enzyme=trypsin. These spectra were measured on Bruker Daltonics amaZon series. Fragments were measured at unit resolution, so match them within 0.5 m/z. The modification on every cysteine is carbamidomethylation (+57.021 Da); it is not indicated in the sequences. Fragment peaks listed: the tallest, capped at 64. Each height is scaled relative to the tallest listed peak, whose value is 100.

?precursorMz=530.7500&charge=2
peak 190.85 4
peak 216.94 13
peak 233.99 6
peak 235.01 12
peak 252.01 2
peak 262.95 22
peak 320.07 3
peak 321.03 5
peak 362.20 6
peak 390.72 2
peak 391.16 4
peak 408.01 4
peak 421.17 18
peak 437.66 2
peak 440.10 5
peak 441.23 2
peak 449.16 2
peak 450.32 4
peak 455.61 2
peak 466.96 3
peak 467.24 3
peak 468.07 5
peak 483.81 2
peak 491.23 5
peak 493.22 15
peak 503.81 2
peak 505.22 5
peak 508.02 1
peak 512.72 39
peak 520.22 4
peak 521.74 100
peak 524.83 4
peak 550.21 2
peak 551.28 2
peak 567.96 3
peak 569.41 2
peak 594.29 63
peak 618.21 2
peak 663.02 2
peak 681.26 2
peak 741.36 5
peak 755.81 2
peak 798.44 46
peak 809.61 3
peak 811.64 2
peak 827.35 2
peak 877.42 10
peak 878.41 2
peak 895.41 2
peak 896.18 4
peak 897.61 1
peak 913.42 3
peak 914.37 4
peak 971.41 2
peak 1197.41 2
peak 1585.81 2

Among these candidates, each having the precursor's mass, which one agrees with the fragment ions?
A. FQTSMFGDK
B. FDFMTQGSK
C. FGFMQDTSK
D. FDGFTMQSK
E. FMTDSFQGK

The answer is D. Count of matched b and y ions: 3 for A, 7 for B, 5 for C, 13 for D and 3 for E.

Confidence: 99%
Annotated peaks: a2+ = 235.01 | b2+ = 262.95 | b3+ = 320.07 | y3+ = 362.20 | b4-H2O+ = 449.16 | b4+ = 467.24 | y4+ = 493.22 | precursor-H2O++ = 521.74 | b5-H2O+ = 550.21 | y5+ = 594.29 | b6-H2O+ = 681.26 | y6+ = 741.36 | y7+ = 798.44 | b7+ = 827.35 | y8-H2O+ = 895.41 | y8+ = 913.42 | b8+ = 914.37